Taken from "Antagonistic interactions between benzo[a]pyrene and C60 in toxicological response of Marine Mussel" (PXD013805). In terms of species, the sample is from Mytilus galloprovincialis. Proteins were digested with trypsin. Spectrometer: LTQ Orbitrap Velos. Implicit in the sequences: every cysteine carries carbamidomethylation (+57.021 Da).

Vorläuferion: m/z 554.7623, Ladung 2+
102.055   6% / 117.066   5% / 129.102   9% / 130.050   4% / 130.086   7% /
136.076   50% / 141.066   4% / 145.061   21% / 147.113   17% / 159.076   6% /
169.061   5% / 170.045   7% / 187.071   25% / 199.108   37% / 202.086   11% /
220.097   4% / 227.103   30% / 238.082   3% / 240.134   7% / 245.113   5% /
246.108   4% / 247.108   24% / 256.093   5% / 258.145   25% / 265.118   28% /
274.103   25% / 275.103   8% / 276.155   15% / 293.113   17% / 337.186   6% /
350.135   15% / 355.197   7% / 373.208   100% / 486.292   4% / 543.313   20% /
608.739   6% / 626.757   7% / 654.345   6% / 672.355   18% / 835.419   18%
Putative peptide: SGEYEGLPEK
P(correct): 99%
PTMs: none
Monoisotopic mass: 1107.5084 Da
Error: +1.5 ppm
Matched intensity: 86%
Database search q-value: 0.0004
Protein match: Formimidoyltransferase-cyclodeaminase (MGAL_10B006279, A0A8B6BG81)
Location: 143-152
Species: Mytilus galloprovincialis
Precursor neutral mass: 1107.510 Da
Peak annotations: Imm-E at 102.055, a2 at 117.066, y1-H2O at 129.102, y1-NH3 at 130.086, Imm-Y at 136.076, b2 at 145.061, y1 at 147.113, internal GE-CO at 159.076, internal GE-H2O at 169.061, internal GE at 187.071, internal PE-CO at 199.108, internal PE at 227.103, a3 at 246.108, b3-H2O at 256.093, y2-H2O at 258.145, internal EY-CO at 265.118, b3 at 274.103, internal EY-H2O at 275.103, y2 at 276.155, internal EY at 293.113, internal GEY at 350.135, y3-H2O at 355.197, y3 at 373.208, y4 at 486.292, y5 at 543.313, y6-H2O at 654.345, y6 at 672.355, y7 at 835.419